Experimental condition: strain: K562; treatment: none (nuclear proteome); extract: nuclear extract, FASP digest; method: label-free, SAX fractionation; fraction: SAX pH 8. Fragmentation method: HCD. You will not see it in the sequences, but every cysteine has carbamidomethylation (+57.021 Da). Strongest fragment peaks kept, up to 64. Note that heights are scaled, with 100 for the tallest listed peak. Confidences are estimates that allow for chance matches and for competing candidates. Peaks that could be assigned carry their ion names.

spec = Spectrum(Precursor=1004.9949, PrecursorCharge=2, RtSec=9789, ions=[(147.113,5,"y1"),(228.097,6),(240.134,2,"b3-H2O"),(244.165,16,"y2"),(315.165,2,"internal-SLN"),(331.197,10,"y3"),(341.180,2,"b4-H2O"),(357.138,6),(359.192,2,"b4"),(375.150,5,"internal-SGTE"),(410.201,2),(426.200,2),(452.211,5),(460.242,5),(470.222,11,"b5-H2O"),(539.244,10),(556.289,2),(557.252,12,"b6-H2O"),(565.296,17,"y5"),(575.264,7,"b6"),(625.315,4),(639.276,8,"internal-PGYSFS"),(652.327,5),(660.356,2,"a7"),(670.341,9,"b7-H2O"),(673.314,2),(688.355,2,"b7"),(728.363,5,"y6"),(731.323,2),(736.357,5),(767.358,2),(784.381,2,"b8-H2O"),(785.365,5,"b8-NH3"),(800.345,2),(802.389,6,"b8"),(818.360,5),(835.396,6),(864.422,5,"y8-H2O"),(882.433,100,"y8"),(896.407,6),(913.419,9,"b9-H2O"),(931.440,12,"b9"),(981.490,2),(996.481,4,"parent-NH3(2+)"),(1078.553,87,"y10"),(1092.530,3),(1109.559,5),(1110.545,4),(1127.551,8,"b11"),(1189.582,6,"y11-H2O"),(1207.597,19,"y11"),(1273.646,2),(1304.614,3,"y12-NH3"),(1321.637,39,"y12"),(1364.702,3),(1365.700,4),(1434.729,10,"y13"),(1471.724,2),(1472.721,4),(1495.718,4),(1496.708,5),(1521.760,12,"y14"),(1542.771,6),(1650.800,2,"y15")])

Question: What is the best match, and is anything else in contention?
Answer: LSGTESLNEPVPGYSFSPK
Assignment confidence: 99%